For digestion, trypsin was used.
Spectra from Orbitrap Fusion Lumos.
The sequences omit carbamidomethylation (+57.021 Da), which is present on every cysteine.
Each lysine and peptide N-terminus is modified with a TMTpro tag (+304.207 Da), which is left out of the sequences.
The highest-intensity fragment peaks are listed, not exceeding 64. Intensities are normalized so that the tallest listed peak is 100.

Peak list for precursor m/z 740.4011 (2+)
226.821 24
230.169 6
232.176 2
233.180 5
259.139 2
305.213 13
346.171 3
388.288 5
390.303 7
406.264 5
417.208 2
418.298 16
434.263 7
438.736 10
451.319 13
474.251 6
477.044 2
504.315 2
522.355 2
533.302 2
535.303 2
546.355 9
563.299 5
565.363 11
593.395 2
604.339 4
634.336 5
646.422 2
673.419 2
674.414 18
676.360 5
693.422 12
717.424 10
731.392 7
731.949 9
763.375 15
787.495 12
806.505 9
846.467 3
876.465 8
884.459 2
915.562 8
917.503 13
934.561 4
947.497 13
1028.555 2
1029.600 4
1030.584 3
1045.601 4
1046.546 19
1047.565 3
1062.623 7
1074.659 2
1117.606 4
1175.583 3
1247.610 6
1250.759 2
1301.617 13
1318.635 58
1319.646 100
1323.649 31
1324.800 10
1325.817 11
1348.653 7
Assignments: y2-NH3+ 259.139, intact tag 305.213, y3-NH3+ 346.171, a1+ 406.264, y4-NH3+ 417.208, y5+ 533.302, a2+ 535.303, b2+ 563.299, y6+ 604.339, b3+ 634.336, y7+ 717.424, p-H2O++ 731.392, b4+ 763.375, y8+ 846.467, b5+ 876.465, y9+ 917.503, b6+ 947.497, b7-H2O+ 1028.555, y10+ 1046.546, b8+ 1117.606
Leading candidate: EEAELAVASTR (confidence 0.99)
PTMs: only the fixed ones
Molecular formula: C56[13C]7H107N15[15N]2O23
Calculated mass: 1478.7901 Da
Error: -1.7 ppm
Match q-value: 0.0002
Precursor neutral mass: 1478.788 Da
Stretches of unproven order: V7-A8, S9-R11
Likely interfering peptide: IQQIQNK/2 at m/z 740.46, with y1+ 451.319, b2+ 546.355, y2+ 565.363, b3+ 674.414, y3+ 693.422, b4+ 787.495, y4+ 806.505, b5+ 915.562, y5+ 934.561, b6+ 1029.600, y6+ 1062.623